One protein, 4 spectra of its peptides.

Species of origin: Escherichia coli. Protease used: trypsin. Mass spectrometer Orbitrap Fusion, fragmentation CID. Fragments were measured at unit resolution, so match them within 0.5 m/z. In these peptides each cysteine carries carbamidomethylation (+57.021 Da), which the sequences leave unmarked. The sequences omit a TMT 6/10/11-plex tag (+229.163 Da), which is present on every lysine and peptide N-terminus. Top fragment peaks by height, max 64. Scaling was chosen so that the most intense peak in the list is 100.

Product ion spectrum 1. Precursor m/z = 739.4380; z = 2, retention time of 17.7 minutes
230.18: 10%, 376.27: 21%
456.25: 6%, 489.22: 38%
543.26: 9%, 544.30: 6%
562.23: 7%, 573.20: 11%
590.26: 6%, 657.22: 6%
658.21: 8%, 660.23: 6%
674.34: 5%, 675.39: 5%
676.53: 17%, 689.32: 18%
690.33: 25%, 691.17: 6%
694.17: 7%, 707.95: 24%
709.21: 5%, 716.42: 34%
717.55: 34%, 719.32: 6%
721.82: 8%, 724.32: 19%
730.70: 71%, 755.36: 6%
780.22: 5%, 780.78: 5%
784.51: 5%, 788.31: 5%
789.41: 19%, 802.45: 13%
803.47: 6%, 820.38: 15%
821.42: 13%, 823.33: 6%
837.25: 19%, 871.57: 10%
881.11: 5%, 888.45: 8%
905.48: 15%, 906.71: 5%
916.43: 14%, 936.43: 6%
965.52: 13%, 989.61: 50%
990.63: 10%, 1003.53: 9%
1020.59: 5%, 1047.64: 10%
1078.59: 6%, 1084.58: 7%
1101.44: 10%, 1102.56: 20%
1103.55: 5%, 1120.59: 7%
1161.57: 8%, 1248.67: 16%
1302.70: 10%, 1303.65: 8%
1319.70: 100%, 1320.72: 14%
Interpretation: SGDTVLNSVK
Match confidence: high, 99%
Matched peaks:
| m/z | ion |
|---|---|
| 376.27 | y1 |
| 489.22 | b3 |
| 573.20 | b4-NH3 |
| 590.26 | b4 |
| 676.53 | y4 |
| 689.32 | b5 |
| 730.70 | p-H2O 2+ |
| 784.51 | b6-H2O |
| 789.41 | y5 |
| 802.45 | b6 |
| 803.47 | b6 13C |
| 871.57 | y6-NH3 |
| 916.43 | b7 |
| 989.61 | y7 |
| 990.63 | y7 13C |
| 1003.53 | b8 |
| 1084.58 | b9-H2O |
| 1102.56 | b9 |
| 1103.55 | b9 13C |
| 1161.57 | y9 |

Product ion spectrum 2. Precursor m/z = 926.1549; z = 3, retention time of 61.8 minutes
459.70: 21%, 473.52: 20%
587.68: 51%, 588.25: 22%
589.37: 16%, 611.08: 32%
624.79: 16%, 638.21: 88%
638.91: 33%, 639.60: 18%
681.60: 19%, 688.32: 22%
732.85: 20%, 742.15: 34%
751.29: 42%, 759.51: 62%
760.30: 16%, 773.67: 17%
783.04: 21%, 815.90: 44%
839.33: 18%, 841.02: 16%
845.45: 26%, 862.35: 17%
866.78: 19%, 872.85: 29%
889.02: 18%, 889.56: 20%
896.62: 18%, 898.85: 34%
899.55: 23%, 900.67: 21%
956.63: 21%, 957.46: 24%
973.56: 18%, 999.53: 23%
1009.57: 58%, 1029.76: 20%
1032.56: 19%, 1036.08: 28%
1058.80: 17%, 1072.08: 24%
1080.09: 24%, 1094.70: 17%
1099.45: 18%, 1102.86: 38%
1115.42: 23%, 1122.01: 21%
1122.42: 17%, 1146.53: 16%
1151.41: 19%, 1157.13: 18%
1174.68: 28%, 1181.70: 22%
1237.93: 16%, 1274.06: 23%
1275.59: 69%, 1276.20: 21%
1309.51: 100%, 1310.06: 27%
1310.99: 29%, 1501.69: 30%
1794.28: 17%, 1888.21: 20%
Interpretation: MKVEVETPEENTGDVIGDLSR
Match confidence: high, 99%
Matched peaks:
| m/z | ion |
|---|---|
| 587.68 | b6 2+ |
| 638.21 | y12 2+ |
| 751.29 | y14 2+ |
| 759.51 | y7 |
| 815.90 | b10 2+ |
| 866.78 | y16 2+ |
| 872.85 | b11 2+ |
| 1009.57 | b14 2+ |
| 1032.56 | y10 |
| 1115.42 | b16 2+ |
| 1146.53 | y11 |
| 1174.68 | b6 |
| 1275.59 | y12 or b7 |
| 1501.69 | y14 or b9 |

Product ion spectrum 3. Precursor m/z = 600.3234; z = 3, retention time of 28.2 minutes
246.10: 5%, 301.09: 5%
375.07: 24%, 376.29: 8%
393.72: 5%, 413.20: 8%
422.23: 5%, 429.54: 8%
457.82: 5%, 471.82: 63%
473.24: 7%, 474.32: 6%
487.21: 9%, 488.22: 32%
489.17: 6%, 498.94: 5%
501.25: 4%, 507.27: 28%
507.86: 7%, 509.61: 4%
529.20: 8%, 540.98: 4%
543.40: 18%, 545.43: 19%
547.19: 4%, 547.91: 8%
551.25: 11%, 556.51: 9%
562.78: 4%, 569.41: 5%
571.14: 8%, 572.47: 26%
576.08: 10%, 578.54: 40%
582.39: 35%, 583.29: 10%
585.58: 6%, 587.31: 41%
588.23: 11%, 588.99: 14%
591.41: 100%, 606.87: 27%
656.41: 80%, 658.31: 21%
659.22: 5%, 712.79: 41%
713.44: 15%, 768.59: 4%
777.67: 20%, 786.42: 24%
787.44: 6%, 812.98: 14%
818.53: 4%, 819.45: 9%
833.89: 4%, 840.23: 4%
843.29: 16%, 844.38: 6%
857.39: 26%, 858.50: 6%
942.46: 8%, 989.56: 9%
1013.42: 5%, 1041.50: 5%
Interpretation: DEAPSNVAQAVIEAR
Match confidence: high, 99%
Matched peaks:
| m/z | ion |
|---|---|
| 246.10 | y2 |
| 375.07 | y3 |
| 393.72 | y7 2+ |
| 471.82 | b7 2+ |
| 488.22 | y4 |
| 489.17 | y4 13C |
| 507.27 | b8 2+ |
| 571.14 | b9 2+ |
| 587.31 | y5 |
| 588.23 | y5 13C |
| 606.87 | b10 2+ |
| 656.41 | b11 2+ |
| 658.31 | y6 |
| 659.22 | y6 13C |
| 712.79 | b12 2+ |
| 777.67 | b13 2+ |
| 786.42 | y7 |
| 787.44 | y7 13C |
| 812.98 | b14 2+ |
| 843.29 | b6 |
| 844.38 | b6 13C |
| 857.39 | y8 |
| 858.50 | y8 13C |
| 942.46 | b7 |
| 1013.42 | b8 |

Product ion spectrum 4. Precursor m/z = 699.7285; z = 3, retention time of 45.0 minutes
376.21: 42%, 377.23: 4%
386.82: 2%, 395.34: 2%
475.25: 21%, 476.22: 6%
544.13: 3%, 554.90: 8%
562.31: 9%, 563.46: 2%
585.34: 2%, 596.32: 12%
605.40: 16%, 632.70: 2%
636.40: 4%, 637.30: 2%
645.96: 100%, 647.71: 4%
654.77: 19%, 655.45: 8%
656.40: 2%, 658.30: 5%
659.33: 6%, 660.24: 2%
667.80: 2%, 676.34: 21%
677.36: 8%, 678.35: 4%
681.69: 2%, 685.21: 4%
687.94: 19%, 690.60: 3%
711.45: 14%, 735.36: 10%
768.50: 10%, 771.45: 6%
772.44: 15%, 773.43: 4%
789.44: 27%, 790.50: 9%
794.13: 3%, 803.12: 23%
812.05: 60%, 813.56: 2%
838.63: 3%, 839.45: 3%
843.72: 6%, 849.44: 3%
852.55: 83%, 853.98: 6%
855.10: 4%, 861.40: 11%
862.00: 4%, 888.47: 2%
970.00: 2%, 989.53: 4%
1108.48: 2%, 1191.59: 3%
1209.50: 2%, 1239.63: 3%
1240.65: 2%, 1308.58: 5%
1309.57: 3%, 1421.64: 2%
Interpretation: YSGVVNSGDTVLNSVK
Match confidence: high, 99%
Matched peaks:
| m/z | ion |
|---|---|
| 376.21 | y1 |
| 377.23 | y1 13C |
| 395.34 | y5 2+ |
| 475.25 | y2 |
| 476.22 | y2 13C |
| 554.90 | b9 2+ |
| 562.31 | y3 |
| 563.46 | y3 13C |
| 596.32 | b10-H2O 2+ |
| 605.40 | b10 2+ |
| 636.40 | b4 |
| 637.30 | b4 13C |
| 645.96 | b11-H2O 2+ |
| 654.77 | b11 2+ |
| 658.30 | y4-H2O |
| 659.33 | y4-NH3 |
| 660.24 | y4-NH3 13C |
| 676.34 | y4 |
| 677.36 | y4 13C |
| 711.45 | b12 2+ |
| 735.36 | b5 |
| 768.50 | b13 2+ |
| 771.45 | y5-H2O |
| 789.44 | y5 |
| 790.50 | y5 13C |
| 803.12 | b14-H2O 2+ |
| 812.05 | b14 2+ |
| 849.44 | b6 |
| 852.55 | b15-H2O 2+ |
| 861.40 | b15 2+ |
| 888.47 | y6 |
| 989.53 | y7 |
| 1108.48 | b9 |
| 1191.59 | b10-H2O |
| 1209.50 | b10 |
| 1308.58 | b11 |
| 1309.57 | b11 13C |
| 1421.64 | b12 |

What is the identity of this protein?
Elongation factor G (fusA, P0A6N0).

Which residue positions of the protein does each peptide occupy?
YSGVVNSGDTVLNSVK (339-354), SGDTVLNSVK (345-354), MKVEVETPEENTGDVIGDLSR (617-637), DEAPSNVAQAVIEAR (688-702).

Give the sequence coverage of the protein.
52 of 704 residues (7%).